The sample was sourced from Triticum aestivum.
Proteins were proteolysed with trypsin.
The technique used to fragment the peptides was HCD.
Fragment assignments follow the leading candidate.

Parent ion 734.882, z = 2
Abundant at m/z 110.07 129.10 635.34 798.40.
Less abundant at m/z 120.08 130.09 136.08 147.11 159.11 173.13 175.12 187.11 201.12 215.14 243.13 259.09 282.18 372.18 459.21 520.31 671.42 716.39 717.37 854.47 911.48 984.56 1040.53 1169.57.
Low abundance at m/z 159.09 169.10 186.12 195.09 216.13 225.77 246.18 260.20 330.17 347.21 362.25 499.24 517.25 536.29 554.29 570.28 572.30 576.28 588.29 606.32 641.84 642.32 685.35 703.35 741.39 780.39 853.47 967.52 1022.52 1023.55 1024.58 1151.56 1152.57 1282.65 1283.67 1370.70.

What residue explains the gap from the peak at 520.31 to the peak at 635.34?
The gap equals 115.03 and corresponds to asparagine (N) with deamidation, which has a residue mass of 115.03.

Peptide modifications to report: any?
Reportable modification: yes; deamidation on N8.

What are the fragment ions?
147.11 [y1]; 362.25 [y3]; 520.31 [y5]; 635.34 [y6]; 798.40 [y7]; 911.48 [y8]; 1040.53 [y9]; 1169.57 [y10]; 1282.65 [y11]; 641.84 [y11²⁺]; 685.35 [y12²⁺]; 187.11 [b2]; 129.10 [y1-H2O]; 130.09 [y1-NH3]; 780.39 [y7-H2O]; 1022.52 [y9-H2O]; 1151.56 [y10-H2O]; 576.28 [y10-H2O²⁺]; 169.10 [b2-H2O]; 282.18 [b3-H2O]; 159.11 [a2]; 173.13 [int(SL-CO)]; 201.12 [int(SL)]; 215.14 [int(LE-CO)]; 216.13 [int(SK)]; 243.13 [int(LE)]; 259.09 [int(EE)]; 330.17 [int(SLE)]; 372.18 [int(LEE)]; 459.21 [int(SLEE)]; 136.08 [imm. Y]; 1152.57 [y10-H2O isotope]

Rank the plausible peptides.
  VSLEELYN(+0.98)GTSKK (99%)

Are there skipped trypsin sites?
1 found, after K12.

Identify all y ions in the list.
y1, y3, y5, y6, y7, y8, y9, y10, y11 and y12.

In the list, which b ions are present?
b2.